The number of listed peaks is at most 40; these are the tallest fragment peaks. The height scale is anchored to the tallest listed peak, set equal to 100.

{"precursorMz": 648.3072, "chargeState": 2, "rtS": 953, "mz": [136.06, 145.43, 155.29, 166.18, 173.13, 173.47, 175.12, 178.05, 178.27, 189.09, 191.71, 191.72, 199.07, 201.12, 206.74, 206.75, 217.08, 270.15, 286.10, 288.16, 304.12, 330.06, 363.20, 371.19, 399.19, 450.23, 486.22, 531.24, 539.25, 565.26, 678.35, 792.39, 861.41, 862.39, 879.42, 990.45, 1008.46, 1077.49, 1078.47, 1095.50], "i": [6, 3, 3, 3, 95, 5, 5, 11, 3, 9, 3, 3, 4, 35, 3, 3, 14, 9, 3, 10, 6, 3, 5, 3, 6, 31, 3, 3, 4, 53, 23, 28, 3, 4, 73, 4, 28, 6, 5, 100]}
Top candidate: SLSESNIDSSTR
Probability correct: 0.99
Modifications: none | Mass error: -0.2 ppm | Intensity explained: 91% | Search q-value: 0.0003 | From protein: RNA polymerase sigma-54 factor RpoN (rpoN, A0A2C9CAG9) | Residues: 314-325 | Precursor neutral mass: 1294.600 Da
Annotation: 173.13 -> a2, 175.12 -> y1, 189.09 -> internal-ST, 199.07 -> internal-SE-H2O, 201.12 -> b2, 217.08 -> internal-SE, 270.15 -> b3-H2O, 286.10 -> internal-SES-H2O, 288.16 -> b3, 304.12 -> internal-SES, 363.20 -> y3, 399.19 -> b4-H2O, 450.23 -> y4, 486.22 -> b5-H2O, 539.25 -> y10-H2O++, 565.26 -> y5, 678.35 -> y6, 792.39 -> y7, 861.41 -> y8-H2O, 862.39 -> y8-NH3, 879.42 -> y8, 990.45 -> y9-H2O, 1008.46 -> y9, 1077.49 -> y10-H2O, 1078.47 -> y10-NH3, 1095.50 -> y10

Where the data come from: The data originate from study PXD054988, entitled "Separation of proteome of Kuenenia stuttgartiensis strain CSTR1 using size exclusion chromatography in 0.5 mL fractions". Sampled organism(s): Candidatus Kuenenia stuttgartensis. The sample: run type: fraction series; strain: CSTR1; material: cell extract; extract: size exclusion fraction F3 (0.5 mL); fraction: F3. The proteins had been digested by trypsin. Instrument = Orbitrap Fusion; fragmentation = HCD.